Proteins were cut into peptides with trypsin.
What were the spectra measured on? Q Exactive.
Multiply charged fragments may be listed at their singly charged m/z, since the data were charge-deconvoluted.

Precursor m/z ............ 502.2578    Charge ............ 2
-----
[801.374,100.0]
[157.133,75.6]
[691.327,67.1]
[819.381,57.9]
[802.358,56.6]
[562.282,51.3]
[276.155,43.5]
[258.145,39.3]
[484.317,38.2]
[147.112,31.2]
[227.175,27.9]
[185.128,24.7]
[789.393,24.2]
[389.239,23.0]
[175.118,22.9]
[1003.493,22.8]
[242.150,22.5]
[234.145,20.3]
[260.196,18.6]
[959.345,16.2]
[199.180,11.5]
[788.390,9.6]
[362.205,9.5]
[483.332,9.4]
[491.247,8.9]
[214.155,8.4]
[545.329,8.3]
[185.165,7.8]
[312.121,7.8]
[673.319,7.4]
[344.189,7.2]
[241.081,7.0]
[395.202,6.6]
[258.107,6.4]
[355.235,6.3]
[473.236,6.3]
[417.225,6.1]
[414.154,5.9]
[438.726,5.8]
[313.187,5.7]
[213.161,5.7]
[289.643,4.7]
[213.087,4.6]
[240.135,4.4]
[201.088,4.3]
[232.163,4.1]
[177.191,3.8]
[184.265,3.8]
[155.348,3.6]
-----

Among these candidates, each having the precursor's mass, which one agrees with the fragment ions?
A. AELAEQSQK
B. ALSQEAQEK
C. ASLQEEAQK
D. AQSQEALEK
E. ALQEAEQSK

E

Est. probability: 99%
Ions assigned:
147.11: y1
157.13: a2
185.13: b2
201.09: int. EA
214.16: int. LQ-CO
234.15: y2
242.15: int. LQ
258.11: int. QE
313.19: b3
344.19: y3-H2O
362.21: y3
473.24: y4-H2O
491.25: y4
562.28: y5
673.32: y6-H2O
691.33: y6
801.37: y7-H2O
802.36: y7-NH3
819.38: y7